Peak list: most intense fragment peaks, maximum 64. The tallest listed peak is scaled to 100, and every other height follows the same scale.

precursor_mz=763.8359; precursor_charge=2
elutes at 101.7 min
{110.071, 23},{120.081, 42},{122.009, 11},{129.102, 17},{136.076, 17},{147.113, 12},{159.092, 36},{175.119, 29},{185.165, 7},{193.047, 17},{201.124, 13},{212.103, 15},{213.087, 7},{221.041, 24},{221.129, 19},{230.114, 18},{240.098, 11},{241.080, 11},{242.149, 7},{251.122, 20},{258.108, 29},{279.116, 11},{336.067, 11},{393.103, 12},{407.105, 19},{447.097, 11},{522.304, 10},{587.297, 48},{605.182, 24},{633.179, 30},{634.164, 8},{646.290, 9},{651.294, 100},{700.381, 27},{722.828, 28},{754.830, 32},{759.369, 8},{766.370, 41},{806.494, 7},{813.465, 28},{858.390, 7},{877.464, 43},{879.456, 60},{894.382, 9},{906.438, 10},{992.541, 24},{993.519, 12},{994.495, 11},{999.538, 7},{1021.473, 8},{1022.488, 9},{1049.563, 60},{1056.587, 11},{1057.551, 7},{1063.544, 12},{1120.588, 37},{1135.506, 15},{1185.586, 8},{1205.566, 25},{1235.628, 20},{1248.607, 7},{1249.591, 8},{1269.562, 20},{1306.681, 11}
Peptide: QEC(+45.99)GWLLPTM(+15.99)MR - about even / QEC(+45.99)GWLLPTMM(+15.99)R - about even
Same sequence; the site is what is uncertain.
Neutral mass: 1525.657 Da
Ion assignments, taking the likeliest candidate:
* 651.294 = y5
* 587.297 = y5-CH4SO
* 877.464 = y7
* 159.092 = immonium W
* 754.830 = p-H2O^2
* 633.179 = b5-NH3
* 258.108 = b2
* 175.119 = y1
* 813.465 = y7-CH4SO
* 700.381 = y6-CH4SO
* 1205.566 = y10-CH4SO
* 1269.562 = y10
* 407.105 = b3
* 230.114 = a2
* 1063.544 = y8
* 393.103 = int C(+45.99)GW
* 447.097 = b4-NH3
* 240.098 = b2-H2O
* 336.067 = int EC(+45.99)G
* 241.080 = b2-NH3
* 999.538 = y8-CH4SO

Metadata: Species: Rattus norvegicus. Recorded for this sample: strain: BXH6 recombinant inbred; material: liver; genotype: Tuft1 nonsense mutant. The proteins underwent trypsin digestion. The mass spectrometer used was Orbitrap Exploris 480, with HCD as the fragmentation method.